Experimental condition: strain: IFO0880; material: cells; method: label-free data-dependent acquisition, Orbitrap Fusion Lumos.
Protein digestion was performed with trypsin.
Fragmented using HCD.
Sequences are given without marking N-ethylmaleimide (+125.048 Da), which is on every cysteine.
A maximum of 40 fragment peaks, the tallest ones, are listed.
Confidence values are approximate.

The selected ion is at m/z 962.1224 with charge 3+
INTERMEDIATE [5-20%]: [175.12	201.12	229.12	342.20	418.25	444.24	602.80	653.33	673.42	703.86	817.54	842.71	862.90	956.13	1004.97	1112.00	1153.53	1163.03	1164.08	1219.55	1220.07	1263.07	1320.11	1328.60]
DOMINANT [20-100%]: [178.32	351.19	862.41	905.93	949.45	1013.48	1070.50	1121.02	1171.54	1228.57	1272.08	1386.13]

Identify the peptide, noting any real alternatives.
IDISNTTNQSSPGYTTSTESVPADSRR
Assignment confidence: near certain, 99%

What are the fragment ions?
175.12 is y1; 201.12 is a2; 229.12 is b2; 342.20 is b3; 351.19 is y6²⁺; 418.25 is y3; 444.24 is y8²⁺; 602.80 is y11²⁺; 653.33 is y12²⁺; 862.41 is y16²⁺; 905.93 is y17²⁺; 949.45 is y18²⁺; 1004.97 is y19-NH3²⁺; 1013.48 is y19²⁺; 1070.50 is y20²⁺; 1112.00 is y21-H2O²⁺; 1121.02 is y21²⁺; 1163.03 is y22-NH3²⁺; 1171.54 is y22²⁺; 1219.55 is y23-H2O²⁺; 1220.07 is y23-NH3²⁺; 1228.57 is y23²⁺; 1263.07 is y24-H2O²⁺; 1272.08 is y24²⁺; 1320.11 is y25-NH3²⁺; 1328.60 is y25²⁺; 1386.13 is y26²⁺

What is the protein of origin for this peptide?
Inorganic pyrophosphatase (AAT19DRAFT_15879, A0A2T0A5B7, Rhodotorula toruloides), residues 240 to 266; it is shared, with other genes numbering 1.

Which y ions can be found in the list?
y1, y3, y6, y8, y11, y12, y16, y17, y18, y19, y20, y21, y22, y23, y24, y25 and y26.

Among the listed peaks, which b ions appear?
b2 and b3.

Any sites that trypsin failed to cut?
1 missed: after R26.